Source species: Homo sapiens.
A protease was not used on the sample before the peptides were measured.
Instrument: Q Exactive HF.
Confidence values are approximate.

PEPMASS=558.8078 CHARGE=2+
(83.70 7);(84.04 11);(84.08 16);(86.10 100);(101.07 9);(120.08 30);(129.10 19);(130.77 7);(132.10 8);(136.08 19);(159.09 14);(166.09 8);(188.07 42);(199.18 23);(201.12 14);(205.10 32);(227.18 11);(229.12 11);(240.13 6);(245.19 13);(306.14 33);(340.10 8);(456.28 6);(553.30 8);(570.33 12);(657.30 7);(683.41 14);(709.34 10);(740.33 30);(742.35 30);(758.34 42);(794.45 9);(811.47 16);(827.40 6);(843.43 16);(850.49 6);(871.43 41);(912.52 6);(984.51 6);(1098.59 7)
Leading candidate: KEVVNIQTW
Assignment confidence: 99%
Modified residues: none
Formula: C51H81N13O15
Precursor error: +3.2 ppm
Intensity explained: 41%
Cleavages seen: 5 of 8
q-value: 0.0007
From protein: TBC1 domain family member 23 (TBC1D23, Q9NUY8)
Location: 576-584
Organism: Homo sapiens
Neutral mass: 1115.601 Da
Labelled peaks:
m/z 84.04: immonium E-H2O
m/z 84.08: immonium K-NH3
m/z 86.10: immonium L/I
m/z 101.07: immonium Q
m/z 159.09: immonium W
m/z 205.10: y(1)
m/z 240.13: b(2)-H2O
m/z 306.14: y(2)
m/z 456.28: b(4)
m/z 553.30: b(5)-NH3
m/z 570.33: b(5)
m/z 683.41: b(6)
m/z 794.45: b(7)-NH3
m/z 811.47: b(7)
m/z 912.52: b(8)